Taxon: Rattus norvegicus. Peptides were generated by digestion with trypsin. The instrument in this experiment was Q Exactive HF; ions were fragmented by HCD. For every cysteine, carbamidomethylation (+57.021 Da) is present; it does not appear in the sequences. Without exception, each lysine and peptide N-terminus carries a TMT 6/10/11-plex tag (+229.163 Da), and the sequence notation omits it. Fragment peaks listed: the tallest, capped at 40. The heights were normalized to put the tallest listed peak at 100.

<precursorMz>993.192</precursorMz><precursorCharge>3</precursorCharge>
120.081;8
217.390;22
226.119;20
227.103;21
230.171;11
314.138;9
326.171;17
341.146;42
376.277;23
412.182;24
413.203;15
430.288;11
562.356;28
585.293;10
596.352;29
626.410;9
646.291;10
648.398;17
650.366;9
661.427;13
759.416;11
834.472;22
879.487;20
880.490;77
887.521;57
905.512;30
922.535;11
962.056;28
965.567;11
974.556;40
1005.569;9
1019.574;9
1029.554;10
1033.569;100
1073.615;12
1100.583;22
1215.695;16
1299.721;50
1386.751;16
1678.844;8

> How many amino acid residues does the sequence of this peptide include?
A total of 22 residues.

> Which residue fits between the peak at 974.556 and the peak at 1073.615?
Peak-to-peak difference 99.059; matches valine (V), residue mass 99.068.

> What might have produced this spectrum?
LASFWAQPQDAFSPEVSPEVWK
Conf.: confident

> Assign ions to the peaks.
120.08	imm F
226.12	internal QP
227.10	internal PE
230.17	whole tag
314.14	internal SPE
326.17	internal PEV
341.15	internal PQD
376.28	y1
412.18	internal PQDA
413.20	internal SPEV
562.36	y2
648.40	b4
650.37	y9++
661.43	y3
834.47	b5
887.52	y5
905.51	b6
974.56	y6
1005.57	a7
1033.57	b7
1073.62	y7
1299.72	y9
1386.75	y10
1678.84	b13

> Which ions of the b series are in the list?
b4, b5, b6, b7 and b13.